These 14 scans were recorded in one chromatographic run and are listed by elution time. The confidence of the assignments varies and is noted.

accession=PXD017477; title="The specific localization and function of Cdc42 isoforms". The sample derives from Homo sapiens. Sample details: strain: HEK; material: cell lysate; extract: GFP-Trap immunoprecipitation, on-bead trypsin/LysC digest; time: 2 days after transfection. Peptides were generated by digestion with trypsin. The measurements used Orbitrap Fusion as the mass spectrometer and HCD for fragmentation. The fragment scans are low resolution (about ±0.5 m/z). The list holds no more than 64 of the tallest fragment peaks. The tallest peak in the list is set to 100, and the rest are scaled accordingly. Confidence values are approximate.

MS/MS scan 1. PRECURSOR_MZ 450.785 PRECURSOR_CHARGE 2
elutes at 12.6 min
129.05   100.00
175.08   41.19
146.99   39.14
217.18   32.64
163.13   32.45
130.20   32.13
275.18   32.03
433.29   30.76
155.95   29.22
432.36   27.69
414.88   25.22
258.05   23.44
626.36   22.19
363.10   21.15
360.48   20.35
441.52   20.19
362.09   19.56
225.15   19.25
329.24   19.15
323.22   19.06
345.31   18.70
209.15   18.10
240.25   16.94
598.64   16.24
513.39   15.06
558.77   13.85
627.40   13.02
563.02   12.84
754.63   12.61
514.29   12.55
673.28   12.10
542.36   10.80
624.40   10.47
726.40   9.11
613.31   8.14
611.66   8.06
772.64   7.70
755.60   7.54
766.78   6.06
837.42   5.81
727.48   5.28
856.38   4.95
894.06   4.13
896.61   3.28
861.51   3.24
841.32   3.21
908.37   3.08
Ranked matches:
  KVERLQK | possible, 50%
  QKKQLQK | unlikely, 25%
The evidence is split between these peptides.
Neutral mass: 899.555 Da
Peak assignments under the best match: 146.99 (y1), 275.18 (y2), 673.28 (y5), 772.64 (y6), 513.39 (b4), 626.36 (b5), 129.05 (y1-H2O), 258.05 (y2-NH3), 329.24 (a3)

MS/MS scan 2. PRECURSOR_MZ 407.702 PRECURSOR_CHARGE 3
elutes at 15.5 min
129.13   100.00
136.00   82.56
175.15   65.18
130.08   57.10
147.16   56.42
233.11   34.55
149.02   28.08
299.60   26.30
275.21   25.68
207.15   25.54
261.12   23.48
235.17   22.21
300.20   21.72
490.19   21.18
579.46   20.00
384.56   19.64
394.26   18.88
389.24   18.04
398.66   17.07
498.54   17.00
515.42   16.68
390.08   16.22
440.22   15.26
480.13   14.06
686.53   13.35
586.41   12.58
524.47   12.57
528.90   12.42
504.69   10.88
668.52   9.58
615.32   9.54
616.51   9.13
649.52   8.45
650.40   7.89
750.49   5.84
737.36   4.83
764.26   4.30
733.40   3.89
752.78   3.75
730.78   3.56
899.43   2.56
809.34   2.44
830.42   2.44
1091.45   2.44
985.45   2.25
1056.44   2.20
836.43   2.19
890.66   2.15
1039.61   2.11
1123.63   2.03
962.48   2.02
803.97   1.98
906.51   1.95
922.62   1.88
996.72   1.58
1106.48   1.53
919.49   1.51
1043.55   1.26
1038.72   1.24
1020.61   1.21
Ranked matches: unknown
Neutral mass: 1220.084 Da

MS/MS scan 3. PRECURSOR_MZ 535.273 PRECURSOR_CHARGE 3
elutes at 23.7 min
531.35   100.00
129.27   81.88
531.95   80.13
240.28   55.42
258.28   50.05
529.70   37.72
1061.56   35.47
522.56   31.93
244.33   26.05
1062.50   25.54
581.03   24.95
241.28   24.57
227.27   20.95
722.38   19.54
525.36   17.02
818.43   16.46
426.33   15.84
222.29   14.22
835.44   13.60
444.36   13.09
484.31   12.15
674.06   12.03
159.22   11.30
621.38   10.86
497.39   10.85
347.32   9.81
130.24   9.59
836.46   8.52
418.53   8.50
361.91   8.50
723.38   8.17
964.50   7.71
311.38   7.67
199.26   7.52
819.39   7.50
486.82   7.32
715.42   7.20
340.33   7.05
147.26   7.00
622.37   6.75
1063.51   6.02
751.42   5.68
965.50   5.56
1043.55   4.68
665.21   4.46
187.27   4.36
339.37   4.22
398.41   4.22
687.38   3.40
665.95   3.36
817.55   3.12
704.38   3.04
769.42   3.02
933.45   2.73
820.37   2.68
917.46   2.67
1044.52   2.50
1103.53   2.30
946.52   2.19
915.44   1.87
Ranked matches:
  EKWVPEITHHCPK | probable, 90%
Species: Homo sapiens
Neutral mass: 1602.797 Da
Peak assignments: 147.26 (y1), 244.33 (y2), 347.32 (y3), 484.31 (y4), 621.38 (y5), 311.38 (y5^2), 722.38 (y6), 361.91 (y6^2), 835.44 (y7), 418.53 (y7^2), 964.50 (y8), 1061.56 (y9), 531.35 (y9^2), 581.03 (y10^2), 674.06 (y11^2), 258.28 (b2), 444.36 (b3), 769.42 (b6), 129.27 (y1-H2O), 227.27 (y2-NH3), 704.38 (y6-H2O), 817.55 (y7-H2O), 818.43 (y7-NH3), 946.52 (y8-H2O), 1043.55 (y9-H2O), 522.56 (y9-H2O^2), 240.28 (b2-H2O), 426.33 (b3-H2O), 525.36 (b4-H2O), 751.42 (b6-H2O), 529.70 (parent-H2O^3), 159.22 (W immonium), 723.38 (y6+i), 819.39 (y7-NH3+i), 836.46 (y7+i), 965.50 (y8+i), 1044.52 (y9-H2O+i), 1062.50 (y9+i)

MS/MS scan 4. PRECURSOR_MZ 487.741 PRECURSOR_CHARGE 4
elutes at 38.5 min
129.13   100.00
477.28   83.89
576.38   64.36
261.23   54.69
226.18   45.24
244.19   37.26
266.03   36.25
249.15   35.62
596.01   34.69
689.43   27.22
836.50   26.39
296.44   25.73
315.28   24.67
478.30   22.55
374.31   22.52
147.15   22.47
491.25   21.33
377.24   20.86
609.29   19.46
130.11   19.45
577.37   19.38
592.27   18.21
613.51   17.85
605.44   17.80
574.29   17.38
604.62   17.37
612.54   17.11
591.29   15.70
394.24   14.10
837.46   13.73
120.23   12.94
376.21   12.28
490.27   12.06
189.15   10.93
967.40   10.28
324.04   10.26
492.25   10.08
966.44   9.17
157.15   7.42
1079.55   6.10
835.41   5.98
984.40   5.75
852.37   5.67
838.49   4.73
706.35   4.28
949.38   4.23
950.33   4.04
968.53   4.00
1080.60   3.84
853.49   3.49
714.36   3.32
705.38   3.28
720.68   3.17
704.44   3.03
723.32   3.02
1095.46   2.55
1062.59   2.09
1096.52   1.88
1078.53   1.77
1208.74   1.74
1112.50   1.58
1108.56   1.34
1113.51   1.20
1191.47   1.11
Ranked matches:
  QHQNTMEDKFIVCLNK | probable, 90%
Species: Homo sapiens
Neutral mass: 1946.935 Da
Peak assignments: 147.15 (y1), 261.23 (y2), 374.31 (y3), 477.28 (y4), 576.38 (y5), 689.43 (y6), 836.50 (y7), 1079.55 (y9), 1208.74 (y10), 266.03 (b2), 394.24 (b3), 609.29 (b5), 984.40 (b8), 1112.50 (b9), 129.13 (y1-H2O), 244.19 (y2-NH3), 1062.59 (y9-NH3), 596.01 (y10-H2O^2), 249.15 (b2-NH3), 376.21 (b3-H2O), 377.24 (b3-NH3), 490.27 (b4-H2O), 491.25 (b4-NH3), 591.29 (b5-H2O), 592.27 (b5-NH3), 723.32 (b6-NH3), 852.37 (b7-NH3), 966.44 (b8-H2O), 967.40 (b8-NH3), 1095.46 (b9-NH3), 835.41 (b14-H2O^2), 120.23 (F immonium), 478.30 (y4+i), 577.37 (y5+i), 837.46 (y7+i), 853.49 (b7-NH3+i), 968.53 (b8-NH3+i), 1080.60 (y9+i), 1096.52 (b9-NH3+i), 1113.51 (b9+i)

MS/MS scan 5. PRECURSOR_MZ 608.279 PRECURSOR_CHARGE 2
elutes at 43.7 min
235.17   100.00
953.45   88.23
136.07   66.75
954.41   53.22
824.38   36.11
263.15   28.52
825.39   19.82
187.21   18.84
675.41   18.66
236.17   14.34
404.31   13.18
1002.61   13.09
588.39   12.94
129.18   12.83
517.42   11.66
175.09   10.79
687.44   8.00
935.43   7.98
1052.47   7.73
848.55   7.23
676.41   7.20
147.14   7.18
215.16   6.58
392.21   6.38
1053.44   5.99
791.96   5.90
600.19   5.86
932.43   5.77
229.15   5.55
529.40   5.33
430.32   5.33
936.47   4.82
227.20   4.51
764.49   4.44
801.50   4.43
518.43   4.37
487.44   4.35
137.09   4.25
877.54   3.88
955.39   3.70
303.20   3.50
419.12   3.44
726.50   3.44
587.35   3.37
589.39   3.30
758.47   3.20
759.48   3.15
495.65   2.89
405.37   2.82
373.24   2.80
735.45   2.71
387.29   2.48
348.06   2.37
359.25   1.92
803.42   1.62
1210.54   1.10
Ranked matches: unknown
Neutral mass: 1214.543 Da

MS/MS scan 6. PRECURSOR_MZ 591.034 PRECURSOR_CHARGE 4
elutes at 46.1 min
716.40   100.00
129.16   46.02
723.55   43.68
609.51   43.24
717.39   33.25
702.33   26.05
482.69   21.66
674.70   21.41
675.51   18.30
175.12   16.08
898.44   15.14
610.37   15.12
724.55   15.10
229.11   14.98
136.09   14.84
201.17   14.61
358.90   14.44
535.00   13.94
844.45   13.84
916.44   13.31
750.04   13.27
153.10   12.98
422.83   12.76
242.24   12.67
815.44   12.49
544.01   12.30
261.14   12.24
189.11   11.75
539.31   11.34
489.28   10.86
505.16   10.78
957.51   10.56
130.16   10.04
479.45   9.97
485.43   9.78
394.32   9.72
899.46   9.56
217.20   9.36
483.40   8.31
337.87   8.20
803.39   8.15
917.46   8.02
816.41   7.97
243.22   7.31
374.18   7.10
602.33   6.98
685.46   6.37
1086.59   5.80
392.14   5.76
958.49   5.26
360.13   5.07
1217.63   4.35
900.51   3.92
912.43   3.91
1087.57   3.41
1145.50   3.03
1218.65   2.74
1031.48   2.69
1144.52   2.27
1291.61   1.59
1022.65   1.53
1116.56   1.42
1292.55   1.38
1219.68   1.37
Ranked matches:
  ICANHYITPMMELKPNAGSDR | probable, 90%
Species: Homo sapiens
Neutral mass: 2360.107 Da
Peak assignments: 175.12 (y1), 505.16 (y5), 716.40 (y7), 358.90 (y7^2), 844.45 (y8), 422.83 (y8^2), 957.51 (y9), 479.45 (y9^2), 1086.59 (y10), 544.01 (y10^2), 1217.63 (y11), 609.51 (y11^2), 674.70 (y12^2), 723.55 (y13^2), 482.69 (y13^3), 912.43 (y16^2), 217.20 (b2), 539.31 (b5), 702.33 (b6), 815.44 (b7), 916.44 (b8), 1144.52 (b10), 535.00 (y10-H2O^2), 898.44 (b8-H2O), 374.18 (a4), 189.11 (a2 or y3^2), 136.09 (Y immonium), 717.39 (y7+i), 816.41 (b7+i), 917.46 (b8+i), 958.49 (y9+i), 1087.57 (y10+i), 1218.65 (y11+i)

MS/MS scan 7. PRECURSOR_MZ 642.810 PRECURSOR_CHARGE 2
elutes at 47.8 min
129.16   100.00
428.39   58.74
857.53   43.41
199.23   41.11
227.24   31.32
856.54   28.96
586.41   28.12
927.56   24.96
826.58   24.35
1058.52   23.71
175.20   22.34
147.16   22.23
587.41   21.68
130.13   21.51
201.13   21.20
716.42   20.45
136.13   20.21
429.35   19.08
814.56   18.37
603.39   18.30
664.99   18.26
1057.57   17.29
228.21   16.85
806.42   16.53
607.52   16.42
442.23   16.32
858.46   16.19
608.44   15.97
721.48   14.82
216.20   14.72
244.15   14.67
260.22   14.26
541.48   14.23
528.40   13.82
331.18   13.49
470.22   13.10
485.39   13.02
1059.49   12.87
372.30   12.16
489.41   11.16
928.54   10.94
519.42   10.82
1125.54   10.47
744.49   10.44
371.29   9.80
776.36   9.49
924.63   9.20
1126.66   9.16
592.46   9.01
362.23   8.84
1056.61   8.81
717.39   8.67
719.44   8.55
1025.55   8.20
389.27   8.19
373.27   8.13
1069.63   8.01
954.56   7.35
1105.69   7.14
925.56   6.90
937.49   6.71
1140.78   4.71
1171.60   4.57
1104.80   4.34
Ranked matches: unassigned
Neutral mass: 1283.605 Da

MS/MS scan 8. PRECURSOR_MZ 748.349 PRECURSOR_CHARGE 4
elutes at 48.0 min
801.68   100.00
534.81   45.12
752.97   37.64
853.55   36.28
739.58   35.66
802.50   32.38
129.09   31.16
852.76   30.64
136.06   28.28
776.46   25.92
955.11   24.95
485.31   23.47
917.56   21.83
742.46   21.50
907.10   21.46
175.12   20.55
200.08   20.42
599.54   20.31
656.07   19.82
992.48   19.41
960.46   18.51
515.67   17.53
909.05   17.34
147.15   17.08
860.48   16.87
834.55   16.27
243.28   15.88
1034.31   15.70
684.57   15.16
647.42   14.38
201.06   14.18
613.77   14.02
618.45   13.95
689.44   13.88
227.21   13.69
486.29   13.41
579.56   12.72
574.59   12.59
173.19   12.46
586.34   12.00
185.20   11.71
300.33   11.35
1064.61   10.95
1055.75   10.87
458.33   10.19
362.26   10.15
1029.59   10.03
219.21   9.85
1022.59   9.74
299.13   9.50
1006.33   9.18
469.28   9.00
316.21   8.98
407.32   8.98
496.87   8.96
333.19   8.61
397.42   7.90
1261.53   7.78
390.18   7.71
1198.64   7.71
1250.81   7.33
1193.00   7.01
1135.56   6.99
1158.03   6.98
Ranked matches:
  GAPETLHSMFSQCPPDYHHIHTEISR | probable, 90%
Species: Homo sapiens
Neutral mass: 2989.367 Da
Peak assignments: 175.12 (y1), 742.46 (y6), 992.48 (y8), 496.87 (y8^2), 752.97 (y12^2), 801.68 (y13^2), 534.81 (y13^3), 852.76 (y14^2), 960.46 (y16^2), 1034.31 (y17^2), 955.11 (y24^3), 129.09 (b2), 397.42 (b8^2), 136.06 (Y immonium)

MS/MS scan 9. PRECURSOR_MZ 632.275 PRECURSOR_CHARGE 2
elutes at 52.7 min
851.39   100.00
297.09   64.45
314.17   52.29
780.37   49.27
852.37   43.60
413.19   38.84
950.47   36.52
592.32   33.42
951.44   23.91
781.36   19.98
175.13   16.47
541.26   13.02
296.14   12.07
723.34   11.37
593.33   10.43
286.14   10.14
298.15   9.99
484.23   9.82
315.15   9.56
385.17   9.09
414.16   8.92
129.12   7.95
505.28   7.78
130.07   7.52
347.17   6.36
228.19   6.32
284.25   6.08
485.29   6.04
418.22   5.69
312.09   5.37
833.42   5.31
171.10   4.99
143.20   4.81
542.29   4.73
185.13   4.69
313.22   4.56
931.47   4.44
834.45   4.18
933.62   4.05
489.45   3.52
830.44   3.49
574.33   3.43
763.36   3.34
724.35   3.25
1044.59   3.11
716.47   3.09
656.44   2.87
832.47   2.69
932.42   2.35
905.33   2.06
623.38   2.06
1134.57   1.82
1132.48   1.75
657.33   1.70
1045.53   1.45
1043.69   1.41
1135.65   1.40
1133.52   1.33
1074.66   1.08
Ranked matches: unknown
Neutral mass: 1262.535 Da

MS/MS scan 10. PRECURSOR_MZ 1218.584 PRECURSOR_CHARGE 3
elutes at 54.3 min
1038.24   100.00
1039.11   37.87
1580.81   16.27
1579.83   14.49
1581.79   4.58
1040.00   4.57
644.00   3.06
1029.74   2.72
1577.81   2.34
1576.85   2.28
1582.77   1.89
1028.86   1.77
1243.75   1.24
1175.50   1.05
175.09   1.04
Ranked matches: no peptide assigned
Neutral mass: 3652.730 Da

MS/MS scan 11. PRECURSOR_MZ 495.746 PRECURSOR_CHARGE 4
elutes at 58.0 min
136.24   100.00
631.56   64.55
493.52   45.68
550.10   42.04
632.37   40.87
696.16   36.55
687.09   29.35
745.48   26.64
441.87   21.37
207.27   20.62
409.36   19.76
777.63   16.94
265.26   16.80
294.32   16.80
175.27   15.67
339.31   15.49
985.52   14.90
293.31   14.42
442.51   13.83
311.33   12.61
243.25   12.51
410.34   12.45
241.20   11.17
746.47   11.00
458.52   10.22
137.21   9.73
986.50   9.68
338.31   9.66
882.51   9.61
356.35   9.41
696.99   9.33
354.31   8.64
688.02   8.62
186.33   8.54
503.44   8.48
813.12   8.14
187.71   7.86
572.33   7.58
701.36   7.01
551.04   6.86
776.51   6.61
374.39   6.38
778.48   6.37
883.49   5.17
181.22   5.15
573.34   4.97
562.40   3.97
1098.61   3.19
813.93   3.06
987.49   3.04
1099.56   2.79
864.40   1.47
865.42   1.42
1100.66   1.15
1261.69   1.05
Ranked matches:
  QNIAYEYLCHLEEAKR | probable, 90%
Species: Homo sapiens
Neutral mass: 1978.955 Da
Peak assignments: 175.27 (y1), 374.39 (y3), 187.71 (y3^2), 503.44 (y4), 632.37 (y5), 745.48 (y6), 882.51 (y7), 985.52 (y8), 493.52 (y8^2), 1261.69 (y10), 631.56 (y10^2), 696.16 (y11^2), 777.63 (y12^2), 813.12 (y13^2), 243.25 (b2), 687.09 (y11-H2O^2), 338.31 (b3-H2O), 339.31 (b3-NH3), 409.36 (b4-H2O), 572.33 (b5-H2O), 701.36 (b6-H2O), 864.40 (b7-H2O), 562.40 (a5), 356.35 (b3 or y3-H2O), 441.87 (y7^2 or b7^2), 550.10 (y9^2 or b9^2), 136.24 (Y immonium), 746.47 (y6+i), 883.49 (y7+i), 986.50 (y8+i)

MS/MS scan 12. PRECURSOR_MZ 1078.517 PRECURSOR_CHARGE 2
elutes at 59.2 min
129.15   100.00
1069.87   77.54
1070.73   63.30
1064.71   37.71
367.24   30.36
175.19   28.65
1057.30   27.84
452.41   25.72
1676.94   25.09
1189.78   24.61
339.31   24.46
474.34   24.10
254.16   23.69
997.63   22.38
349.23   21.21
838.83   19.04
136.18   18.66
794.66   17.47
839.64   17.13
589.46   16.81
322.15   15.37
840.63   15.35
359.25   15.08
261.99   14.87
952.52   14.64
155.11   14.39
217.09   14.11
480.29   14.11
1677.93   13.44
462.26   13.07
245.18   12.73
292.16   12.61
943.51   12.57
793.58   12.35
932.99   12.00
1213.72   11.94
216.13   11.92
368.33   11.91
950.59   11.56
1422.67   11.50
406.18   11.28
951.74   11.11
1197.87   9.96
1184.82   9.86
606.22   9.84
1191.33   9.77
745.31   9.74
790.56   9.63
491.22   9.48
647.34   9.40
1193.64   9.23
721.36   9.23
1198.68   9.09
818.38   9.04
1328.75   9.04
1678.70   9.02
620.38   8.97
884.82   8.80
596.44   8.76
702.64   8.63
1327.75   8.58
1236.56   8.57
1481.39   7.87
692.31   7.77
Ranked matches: unassigned
Neutral mass: 2155.019 Da

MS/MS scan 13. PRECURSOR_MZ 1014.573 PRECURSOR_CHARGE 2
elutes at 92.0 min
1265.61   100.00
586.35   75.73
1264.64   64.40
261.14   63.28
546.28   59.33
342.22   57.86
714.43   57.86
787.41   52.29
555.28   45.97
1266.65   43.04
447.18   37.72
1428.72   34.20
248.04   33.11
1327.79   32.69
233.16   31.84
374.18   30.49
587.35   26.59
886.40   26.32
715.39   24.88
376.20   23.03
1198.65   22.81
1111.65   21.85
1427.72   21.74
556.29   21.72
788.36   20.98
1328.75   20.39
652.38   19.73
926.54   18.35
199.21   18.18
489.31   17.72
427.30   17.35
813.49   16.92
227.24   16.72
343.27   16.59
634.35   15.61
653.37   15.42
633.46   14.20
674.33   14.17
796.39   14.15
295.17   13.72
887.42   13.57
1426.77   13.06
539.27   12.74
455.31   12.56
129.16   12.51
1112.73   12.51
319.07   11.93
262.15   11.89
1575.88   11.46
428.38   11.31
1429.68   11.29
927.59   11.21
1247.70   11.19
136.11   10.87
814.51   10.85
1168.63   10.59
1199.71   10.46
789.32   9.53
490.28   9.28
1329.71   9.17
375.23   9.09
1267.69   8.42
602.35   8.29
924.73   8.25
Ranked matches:
  KLQWLVSAWSQVGALVSR | likely, 80%
Neutral mass: 2027.131 Da
Peak assignments: 602.35 (y6), 926.54 (b8), 1327.79 (b11), 1426.77 (b12), 539.27 (b4-NH3), 652.38 (b5-NH3), 342.22 (a3), 927.59 (b8+i), 1328.75 (b11+i)

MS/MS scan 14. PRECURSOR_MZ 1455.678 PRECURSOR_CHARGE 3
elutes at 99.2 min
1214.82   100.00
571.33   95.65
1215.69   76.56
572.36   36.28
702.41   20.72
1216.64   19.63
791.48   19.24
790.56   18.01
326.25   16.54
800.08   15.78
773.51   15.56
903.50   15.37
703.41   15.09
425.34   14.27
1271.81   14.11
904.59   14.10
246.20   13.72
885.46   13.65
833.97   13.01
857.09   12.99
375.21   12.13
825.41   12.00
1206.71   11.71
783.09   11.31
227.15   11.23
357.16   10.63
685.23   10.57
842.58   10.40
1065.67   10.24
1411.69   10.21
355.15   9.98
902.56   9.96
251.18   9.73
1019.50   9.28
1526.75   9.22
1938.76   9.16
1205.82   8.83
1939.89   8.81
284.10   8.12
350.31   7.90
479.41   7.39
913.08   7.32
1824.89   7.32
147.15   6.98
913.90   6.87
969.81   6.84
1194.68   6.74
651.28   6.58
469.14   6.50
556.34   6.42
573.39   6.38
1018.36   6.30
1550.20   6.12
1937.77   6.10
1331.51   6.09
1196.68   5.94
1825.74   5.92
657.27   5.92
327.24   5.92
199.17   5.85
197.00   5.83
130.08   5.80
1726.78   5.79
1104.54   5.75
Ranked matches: no reliable match
Neutral mass: 4364.012 Da